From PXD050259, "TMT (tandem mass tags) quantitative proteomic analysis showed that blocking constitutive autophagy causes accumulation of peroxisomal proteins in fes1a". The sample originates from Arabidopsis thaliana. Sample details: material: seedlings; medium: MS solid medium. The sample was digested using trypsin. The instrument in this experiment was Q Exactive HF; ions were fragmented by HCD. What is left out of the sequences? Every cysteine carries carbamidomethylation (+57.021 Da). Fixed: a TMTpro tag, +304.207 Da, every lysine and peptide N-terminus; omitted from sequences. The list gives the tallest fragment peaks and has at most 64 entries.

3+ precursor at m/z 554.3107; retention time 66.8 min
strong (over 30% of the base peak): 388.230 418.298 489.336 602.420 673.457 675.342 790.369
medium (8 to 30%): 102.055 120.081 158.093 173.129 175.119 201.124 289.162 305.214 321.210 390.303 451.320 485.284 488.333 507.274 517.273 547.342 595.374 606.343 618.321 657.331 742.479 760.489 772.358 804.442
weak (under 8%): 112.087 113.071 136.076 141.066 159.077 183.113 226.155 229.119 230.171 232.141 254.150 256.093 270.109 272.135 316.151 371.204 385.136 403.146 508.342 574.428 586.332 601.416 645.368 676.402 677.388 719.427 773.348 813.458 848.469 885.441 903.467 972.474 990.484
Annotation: {"102.055": "immonium E", "112.087": "immonium R-NH3", "158.093": "y1-NH3+", "175.119": "y1+", "305.214": "tag ion", "371.204": "y3-NH3+", "388.230": "y3+", "485.284": "y4+", "507.274": "b2+", "586.332": "y5+", "606.343": "b3+", "719.427": "b4+", "813.458": "y7+", "848.469": "b5+"}
Best match: SDVLENLTPNVR, probability 0.85; alternatively SDVLENLTPVNR, probability 0.05
Modified residues: only the fixed ones; Explained intensity: 17%; Bond coverage: 8 of 11; Measured neutral mass: 1659.910 Da; Order not shown by the fragments: S1-D2, N6-L7, N10-V11
Likely co-fragmented peptide: IAIASLDGTEVGGR [z=3] - y2+ 232.141, y3+ 289.162, b2+ 489.336, y5+ 517.273, b3+ 602.420, y6+ 618.321, b4+ 673.457, y7+ 675.342, b5+ 760.489, y8+ 790.369, y10+ 990.484